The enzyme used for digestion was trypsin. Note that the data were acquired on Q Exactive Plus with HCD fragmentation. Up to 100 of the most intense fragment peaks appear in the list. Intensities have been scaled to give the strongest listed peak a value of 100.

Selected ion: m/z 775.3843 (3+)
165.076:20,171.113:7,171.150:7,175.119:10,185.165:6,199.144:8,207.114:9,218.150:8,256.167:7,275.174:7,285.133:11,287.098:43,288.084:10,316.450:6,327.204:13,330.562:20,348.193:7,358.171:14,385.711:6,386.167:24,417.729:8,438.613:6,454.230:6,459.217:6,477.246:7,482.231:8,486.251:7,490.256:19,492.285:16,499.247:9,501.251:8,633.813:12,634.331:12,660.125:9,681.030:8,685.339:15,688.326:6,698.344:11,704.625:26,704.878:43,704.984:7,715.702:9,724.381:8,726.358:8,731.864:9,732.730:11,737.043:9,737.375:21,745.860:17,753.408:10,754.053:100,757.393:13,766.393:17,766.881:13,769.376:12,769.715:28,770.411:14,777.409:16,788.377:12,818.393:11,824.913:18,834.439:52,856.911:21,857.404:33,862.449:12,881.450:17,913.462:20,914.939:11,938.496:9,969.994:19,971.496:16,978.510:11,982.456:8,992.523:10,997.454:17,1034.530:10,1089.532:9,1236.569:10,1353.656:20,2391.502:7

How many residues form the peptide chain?
21 residues long.

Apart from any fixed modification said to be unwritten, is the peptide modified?
Yes. Present: oxidation on M9 and oxidation on M18.

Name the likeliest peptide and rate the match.
1. DGNVLLHEM[Oxidation]SIQHPTASM[Oxidation]IAK, probability 99%

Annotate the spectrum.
{"218.150": "y2", "287.098": "b3", "327.204": "int NVL", "358.171": "a4", "386.167": "b4", "417.729": "y8++", "477.246": "y9-H2O++", "482.231": "b5-NH3", "486.251": "y9++", "499.247": "b5", "737.043": "y20+++", "737.375": "y7", "745.860": "b13++", "754.053": "precursor-CH4SO+++", "769.376": "precursor-H2O+++", "769.715": "precursor-NH3+++", "788.377": "y14++", "824.913": "y15-CH4SO++", "834.439": "y8", "856.911": "y15++", "881.450": "y16-CH4SO++", "913.462": "y16++", "914.939": "b17-H2O++", "969.994": "y17++", "971.496": "y9", "997.454": "b18++", "1089.532": "b20++", "1353.656": "b12"}